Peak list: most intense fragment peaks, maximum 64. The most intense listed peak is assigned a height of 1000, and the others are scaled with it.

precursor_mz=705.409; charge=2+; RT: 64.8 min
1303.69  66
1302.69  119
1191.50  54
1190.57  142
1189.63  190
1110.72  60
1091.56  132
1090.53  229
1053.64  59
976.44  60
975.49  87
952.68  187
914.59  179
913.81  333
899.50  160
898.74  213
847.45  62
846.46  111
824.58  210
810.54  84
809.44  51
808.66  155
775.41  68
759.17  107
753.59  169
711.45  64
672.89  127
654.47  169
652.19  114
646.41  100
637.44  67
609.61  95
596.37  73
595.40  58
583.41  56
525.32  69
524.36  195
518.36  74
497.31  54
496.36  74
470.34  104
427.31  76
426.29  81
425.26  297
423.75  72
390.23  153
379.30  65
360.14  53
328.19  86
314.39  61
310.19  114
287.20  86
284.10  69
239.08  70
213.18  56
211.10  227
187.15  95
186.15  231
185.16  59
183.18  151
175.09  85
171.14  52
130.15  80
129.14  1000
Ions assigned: [(175.09, "y1 +R"), (470.34, "y4 +PVV"), (583.41, "y5 +L"), (654.47, "y6 +A"), (753.59, "y7 +V"), (824.58, "y8 +A"), (952.68, "y10 +GA"), (1053.64, "y11 +T"), (1110.72, "y12 +G"), (171.14, "b2 +LG"), (637.44, "y6-NH3"), (518.36, "y11-H2O++")]
Assignment: LGEGTGAAVALPVVR - high
Bonds covered: 10 of 14
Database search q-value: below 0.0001
Protein: Nicotinate-nucleotide--dimethylbenzimidazole phosphoribosyltransferase (cobT, A0R064)
Position in protein: 317-331
Protein's organism: Mycolicibacterium smegmatis
Observed mass: 1408.803 Da
Stretches of unproven order: L1-G2, G6-A7, P12-V14

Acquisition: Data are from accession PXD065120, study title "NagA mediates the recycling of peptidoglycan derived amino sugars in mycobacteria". Sampled organism(s): Mycolicibacterium smegmatis. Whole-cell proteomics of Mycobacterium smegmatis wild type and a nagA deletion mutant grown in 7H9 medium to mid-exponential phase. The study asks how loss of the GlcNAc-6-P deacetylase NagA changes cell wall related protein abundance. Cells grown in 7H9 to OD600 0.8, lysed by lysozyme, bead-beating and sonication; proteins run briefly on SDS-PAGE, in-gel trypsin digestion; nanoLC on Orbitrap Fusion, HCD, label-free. Sample details: material: whole cells; medium: Middlebrook 7H9; time: mid-exponential phase (OD600 0.8); genotype: wild type. Protein digestion was performed with trypsin. Mass spectrometer: Orbitrap Fusion. Fragment tolerance: 0.5 m/z.